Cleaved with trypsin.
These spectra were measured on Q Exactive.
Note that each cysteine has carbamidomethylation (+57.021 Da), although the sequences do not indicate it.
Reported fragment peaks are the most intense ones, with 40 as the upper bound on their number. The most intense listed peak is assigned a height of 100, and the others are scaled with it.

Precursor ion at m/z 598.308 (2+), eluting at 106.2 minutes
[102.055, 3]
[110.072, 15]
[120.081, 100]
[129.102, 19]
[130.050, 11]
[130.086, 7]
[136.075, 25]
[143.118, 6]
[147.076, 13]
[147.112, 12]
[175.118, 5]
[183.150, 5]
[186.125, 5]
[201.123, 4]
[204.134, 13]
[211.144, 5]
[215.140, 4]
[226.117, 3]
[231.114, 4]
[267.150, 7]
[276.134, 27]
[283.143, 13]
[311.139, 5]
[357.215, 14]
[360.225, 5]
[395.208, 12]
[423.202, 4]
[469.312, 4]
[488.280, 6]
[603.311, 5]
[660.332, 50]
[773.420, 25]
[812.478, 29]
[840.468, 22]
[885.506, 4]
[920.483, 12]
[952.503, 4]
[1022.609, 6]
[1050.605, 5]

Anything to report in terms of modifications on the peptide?
None.

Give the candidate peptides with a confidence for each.
1. AGFFIGDGAGVGK (prob. 0.99)

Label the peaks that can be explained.
147.112 (y1+), 204.134 (y2+), 360.225 (y4+), 488.280 (y6+), 603.311 (y7+), 660.332 (y8+), 773.420 (y9+), 920.483 (y10+), 276.134 (b3+), 423.202 (b4+), 129.102 (y1-H2O+), 130.086 (y1-NH3+), 186.125 (y2-H2O+), 395.208 (a4+), 120.081 (imm F)